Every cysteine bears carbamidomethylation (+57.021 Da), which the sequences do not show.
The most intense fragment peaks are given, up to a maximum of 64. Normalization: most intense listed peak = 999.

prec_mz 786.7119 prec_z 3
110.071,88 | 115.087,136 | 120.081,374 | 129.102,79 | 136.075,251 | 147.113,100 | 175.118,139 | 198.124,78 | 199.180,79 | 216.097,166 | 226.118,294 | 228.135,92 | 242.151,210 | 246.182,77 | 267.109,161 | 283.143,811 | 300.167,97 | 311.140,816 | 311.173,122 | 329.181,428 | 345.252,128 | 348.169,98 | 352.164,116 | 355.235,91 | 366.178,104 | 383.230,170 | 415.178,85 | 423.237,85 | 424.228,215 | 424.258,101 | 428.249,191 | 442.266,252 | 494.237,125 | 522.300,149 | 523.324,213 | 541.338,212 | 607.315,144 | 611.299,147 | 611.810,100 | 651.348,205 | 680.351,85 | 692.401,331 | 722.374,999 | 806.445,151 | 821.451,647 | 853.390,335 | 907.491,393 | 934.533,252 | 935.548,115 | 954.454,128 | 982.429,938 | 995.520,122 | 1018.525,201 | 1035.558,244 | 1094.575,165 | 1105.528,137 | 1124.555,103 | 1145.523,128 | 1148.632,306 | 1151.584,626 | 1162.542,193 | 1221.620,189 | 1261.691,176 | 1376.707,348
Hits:
* HEVQLDMEPQGCLVAEVTFR, probability 0.99
Formula: C101H160N28O33S2 | Error: -0.2 ppm | Intensity explained: 45% | Bond coverage: 15 of 19 | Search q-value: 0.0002 | Order taken from the database: H1-E2, D6-M7, P9-Q10, T18-F19
Peak annotations:
- 722.37: y6
- 982.43: b8
- 821.45: y7
- 1151.58: y10
- 120.08: imm(F)
- 1376.71: y12
- 853.39: b7
- 226.12: int. PQ
- 934.53: y8
- 242.15: int. QL
- 651.35: y5
- 1094.58: y9
- 267.11: b2
- 522.30: y4
- 607.32: b5
- 175.12: y1
- 494.24: b4
- 366.18: b3
- 348.17: b3-H2O
- 228.14: int. VQ
- 110.07: imm(H)
- 680.35: y12-NH3++
- 423.24: y3
- 198.12: int. PQ-CO

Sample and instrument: Cell line proteomes, likely fractionated for deep coverage and in part stable isotope labelled; LC-MS/MS on Orbitrap Fusion Lumos; reprocessed with MaxQuant. The digest was prepared with trypsin. The instrument used was Orbitrap Fusion Lumos.